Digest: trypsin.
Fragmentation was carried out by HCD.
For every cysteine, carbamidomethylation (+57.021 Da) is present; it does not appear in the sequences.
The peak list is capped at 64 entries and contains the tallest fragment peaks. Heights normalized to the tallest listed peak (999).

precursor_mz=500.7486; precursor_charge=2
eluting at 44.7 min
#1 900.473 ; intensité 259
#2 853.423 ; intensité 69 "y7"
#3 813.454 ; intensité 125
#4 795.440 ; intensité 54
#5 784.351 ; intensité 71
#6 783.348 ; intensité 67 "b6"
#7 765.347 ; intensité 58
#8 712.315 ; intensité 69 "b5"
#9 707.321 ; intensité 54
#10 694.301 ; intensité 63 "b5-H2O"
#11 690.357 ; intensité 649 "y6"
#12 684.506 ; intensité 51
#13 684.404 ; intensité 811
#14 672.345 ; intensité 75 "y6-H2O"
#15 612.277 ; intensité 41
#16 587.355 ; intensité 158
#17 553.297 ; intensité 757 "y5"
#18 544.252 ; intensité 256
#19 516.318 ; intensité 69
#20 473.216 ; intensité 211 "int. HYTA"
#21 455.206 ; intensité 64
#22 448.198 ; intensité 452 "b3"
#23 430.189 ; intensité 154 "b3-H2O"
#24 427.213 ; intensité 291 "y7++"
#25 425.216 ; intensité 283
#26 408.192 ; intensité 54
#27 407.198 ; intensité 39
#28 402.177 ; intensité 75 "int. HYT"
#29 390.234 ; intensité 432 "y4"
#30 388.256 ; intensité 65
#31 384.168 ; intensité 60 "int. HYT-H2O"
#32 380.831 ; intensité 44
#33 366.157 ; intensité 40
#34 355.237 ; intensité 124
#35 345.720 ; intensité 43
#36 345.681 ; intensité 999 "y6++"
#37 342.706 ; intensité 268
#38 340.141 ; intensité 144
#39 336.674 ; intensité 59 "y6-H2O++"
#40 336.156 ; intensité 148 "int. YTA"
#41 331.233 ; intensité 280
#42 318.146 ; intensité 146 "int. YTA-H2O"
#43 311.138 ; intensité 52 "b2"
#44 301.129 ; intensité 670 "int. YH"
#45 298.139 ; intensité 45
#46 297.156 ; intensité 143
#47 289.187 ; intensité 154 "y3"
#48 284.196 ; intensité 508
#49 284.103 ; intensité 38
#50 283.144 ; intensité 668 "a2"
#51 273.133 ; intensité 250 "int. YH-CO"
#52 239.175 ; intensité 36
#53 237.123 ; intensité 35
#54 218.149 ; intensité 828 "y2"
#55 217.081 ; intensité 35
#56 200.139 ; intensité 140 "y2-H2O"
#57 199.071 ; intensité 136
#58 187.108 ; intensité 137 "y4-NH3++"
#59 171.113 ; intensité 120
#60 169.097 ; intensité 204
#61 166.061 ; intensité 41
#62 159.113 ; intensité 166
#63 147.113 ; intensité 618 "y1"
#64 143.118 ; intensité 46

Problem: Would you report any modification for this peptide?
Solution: None to report.

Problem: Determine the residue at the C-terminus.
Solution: Lysine (K).

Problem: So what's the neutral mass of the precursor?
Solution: 999.483 Da, found by subtracting 1.00728 from the m/z and multiplying the difference by 2.

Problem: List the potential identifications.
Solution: FYHYTAAK
ID confidence: almost certain, 99%

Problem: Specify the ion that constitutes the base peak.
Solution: The m/z 345.681 peak is y6++, meaning the last 6 residues (HYTAAK), charge 2+.

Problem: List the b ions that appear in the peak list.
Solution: b2, b3, b5 and b6.

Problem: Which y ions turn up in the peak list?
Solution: y1, y2, y3, y4, y5, y6 and y7.